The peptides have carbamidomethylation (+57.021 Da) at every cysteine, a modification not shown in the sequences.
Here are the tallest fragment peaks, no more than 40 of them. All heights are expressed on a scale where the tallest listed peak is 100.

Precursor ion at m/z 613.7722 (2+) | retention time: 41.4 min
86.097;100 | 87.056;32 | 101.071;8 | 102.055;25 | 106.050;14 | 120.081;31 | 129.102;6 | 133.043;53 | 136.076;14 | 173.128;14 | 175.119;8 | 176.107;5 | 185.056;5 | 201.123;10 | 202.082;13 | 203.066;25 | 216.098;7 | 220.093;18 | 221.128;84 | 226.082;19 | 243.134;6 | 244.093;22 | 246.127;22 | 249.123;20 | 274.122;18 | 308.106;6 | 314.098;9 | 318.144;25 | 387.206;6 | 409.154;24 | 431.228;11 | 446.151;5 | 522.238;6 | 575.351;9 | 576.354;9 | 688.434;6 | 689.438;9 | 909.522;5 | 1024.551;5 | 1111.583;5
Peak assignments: 106.050 -> y1 +S; 220.093 -> y2 +N; 249.123 -> b2 +TF; 409.154 -> b3 +C; 522.238 -> b4 +I; 202.082 -> y2-H2O; 203.066 -> y2-NH3; 446.151 -> y4-NH3; 221.128 -> a2; 216.098 -> int. EN-CO; 226.082 -> int. EN-H2O; 243.134 -> int. LE; 244.093 -> int. EN; 246.127 -> int. CI-CO; 274.122 -> int. CI; 308.106 -> int. FC; 387.206 -> int. CIL; 86.097 -> imm L/I; 87.056 -> imm N; 102.055 -> imm E; 120.081 -> imm F; 133.043 -> imm C(cam)
First choice: TFCILENENS - firm
PTMs: only the fixed ones | Backbone bonds with an ion: 5 of 9 | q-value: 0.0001 | Protein match: Exported protein (VSAL_II0968, B6ESN1) | Stretches of unproven order: T1-F2, L5-E8

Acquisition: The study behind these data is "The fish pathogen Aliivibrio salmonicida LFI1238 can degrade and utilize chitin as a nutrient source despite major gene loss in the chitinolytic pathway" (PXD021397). The sample was sourced from Aliivibrio salmonicida LFI1238. The sample: strain: LFI1238; medium: minimal medium with 1% beta-chitin as sole carbon source; time: mid-exponential phase. The peptides come from proteins digested with trypsin. Acquisition details: instrument Q Exactive, fragmentation HCD.